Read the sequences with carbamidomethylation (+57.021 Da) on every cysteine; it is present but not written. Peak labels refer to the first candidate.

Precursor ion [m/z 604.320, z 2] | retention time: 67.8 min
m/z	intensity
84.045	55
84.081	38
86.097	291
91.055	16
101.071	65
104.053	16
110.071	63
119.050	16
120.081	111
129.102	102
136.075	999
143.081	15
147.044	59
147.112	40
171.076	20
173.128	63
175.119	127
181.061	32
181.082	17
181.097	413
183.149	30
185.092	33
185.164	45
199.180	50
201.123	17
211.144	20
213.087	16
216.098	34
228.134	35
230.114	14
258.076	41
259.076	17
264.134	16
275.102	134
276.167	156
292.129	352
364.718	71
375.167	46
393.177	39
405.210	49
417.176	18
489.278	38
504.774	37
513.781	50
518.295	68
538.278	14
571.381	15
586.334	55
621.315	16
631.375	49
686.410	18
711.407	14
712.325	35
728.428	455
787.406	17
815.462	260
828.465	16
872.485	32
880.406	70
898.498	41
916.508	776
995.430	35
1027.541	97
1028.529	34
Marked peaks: 136.075 (imm(Y)); 916.508 (y8); 728.428 (y6); 292.129 (b2); 86.097 (imm(L/I)); 815.462 (y7); 276.167 (y2); 275.102 (b2-NH3); 175.119 (y1); 1027.541 (y9-NH3); 364.718 (y6(2+)); 518.295 (y4); 101.071 (imm(Q)); 84.045 (imm(E-H2O)); 513.781 (y9-H2O(2+)); 631.375 (y5); 405.210 (y3); 375.167 (b3-H2O); 898.498 (y8-H2O); 393.177 (b3); 185.092 (SP internal); 183.149 (PL-CO internal); 211.144 (PL internal); 264.134 (a2); 711.407 (y6-NH3); 230.114 (QT internal)
Putative peptide: YQTSPLLETR
Reliability: 0.99
Close rivals: none
Modified residues: none; Explained intensity: 71%; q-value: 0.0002; Organism: Mus musculus; Observed mass: 1206.625 Da; Specificity: one end was not made by the enzyme

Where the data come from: The analysed material came from Mus musculus. The study asks how Anks3 mediates cilia-dependent polycystin signaling in the kidney. Anks3 was immunoprecipitated from primary kidney cell cultures of an inducible Pkd1 conditional mouse line, with (Pkd1 knockout) or without (wild type) in vitro doxycycline induction, three mice each. The Anks3 interactors and phosphorylation changes were compared by label-free proteomics. Sample details: strain: Pkd1 flox/flox; Pax8rtTA; TetOCre; material: primary kidney cell culture; extract: anti-Anks3 immunoprecipitate, 75 kDa gel band. Digestion enzyme: trypsin. Mass spectrometer used: Q Exactive Plus.